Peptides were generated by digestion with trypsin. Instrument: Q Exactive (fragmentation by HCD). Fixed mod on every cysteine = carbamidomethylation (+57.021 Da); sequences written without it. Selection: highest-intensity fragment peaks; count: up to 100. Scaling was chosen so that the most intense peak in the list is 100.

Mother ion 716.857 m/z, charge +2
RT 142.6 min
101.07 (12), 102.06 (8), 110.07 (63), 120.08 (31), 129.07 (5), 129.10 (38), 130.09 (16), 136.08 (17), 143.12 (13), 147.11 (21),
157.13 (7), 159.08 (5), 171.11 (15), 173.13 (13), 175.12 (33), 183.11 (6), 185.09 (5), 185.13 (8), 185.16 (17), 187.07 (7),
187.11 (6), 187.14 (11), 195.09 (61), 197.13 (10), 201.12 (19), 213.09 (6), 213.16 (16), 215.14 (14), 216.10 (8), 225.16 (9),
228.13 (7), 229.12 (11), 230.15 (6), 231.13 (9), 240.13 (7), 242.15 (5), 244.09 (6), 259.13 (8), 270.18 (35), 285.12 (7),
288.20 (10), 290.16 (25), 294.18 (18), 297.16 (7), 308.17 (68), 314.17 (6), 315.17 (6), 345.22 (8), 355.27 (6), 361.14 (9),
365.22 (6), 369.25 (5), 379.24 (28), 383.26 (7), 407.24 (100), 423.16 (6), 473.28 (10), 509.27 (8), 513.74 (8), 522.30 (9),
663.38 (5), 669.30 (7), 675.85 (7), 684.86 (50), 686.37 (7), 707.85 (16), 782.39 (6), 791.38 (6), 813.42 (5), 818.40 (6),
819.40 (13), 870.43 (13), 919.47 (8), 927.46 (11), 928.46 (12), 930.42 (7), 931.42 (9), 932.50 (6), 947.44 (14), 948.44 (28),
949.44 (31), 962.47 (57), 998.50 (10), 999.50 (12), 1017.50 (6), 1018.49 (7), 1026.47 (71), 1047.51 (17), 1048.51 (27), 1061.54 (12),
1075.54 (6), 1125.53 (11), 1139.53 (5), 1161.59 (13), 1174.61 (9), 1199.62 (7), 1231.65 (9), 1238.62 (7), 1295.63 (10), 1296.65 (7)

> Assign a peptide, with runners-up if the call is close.
HGLVPM(ox)LCGSAFK, near certain

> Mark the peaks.
407.24 -> b4 | 1026.47 -> y9 | 308.17 -> b3 | 110.07 -> imm(H) | 195.09 -> b2 | 962.47 -> y9-64 | 684.86 -> prec-64^2 | 129.10 -> y1-18 | 270.18 -> internal GLV | 120.08 -> imm(F) | 379.24 -> a4 | 290.16 -> b3-18 | 147.11 -> y1 | 294.18 -> y2 | 130.09 -> y1-17 | 707.85 -> prec-18^2 | 1061.54 -> y10-64 | 1125.53 -> y10 | 1295.63 -> y12 | 1231.65 -> y12-64 | 216.10 -> internal GSA | 513.74 -> y9^2 | 509.27 -> y5 | 1238.62 -> y11 | 669.30 -> y6 | 782.39 -> y7 | 1075.54 -> b11-64 | 365.22 -> y3 | 1139.53 -> b11

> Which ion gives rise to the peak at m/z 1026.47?
The annotation at m/z 1026.47 is y9, which stands for the last 9 residues (PMLCGSAFK), charge 1+.

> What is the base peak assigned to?
The ion b4 gives the peak at m/z 407.24; it corresponds to the first 4 residues (HGLV), charge 1+.

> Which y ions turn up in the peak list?
y1, y2, y3, y5, y6, y7, y9, y10, y11 and y12.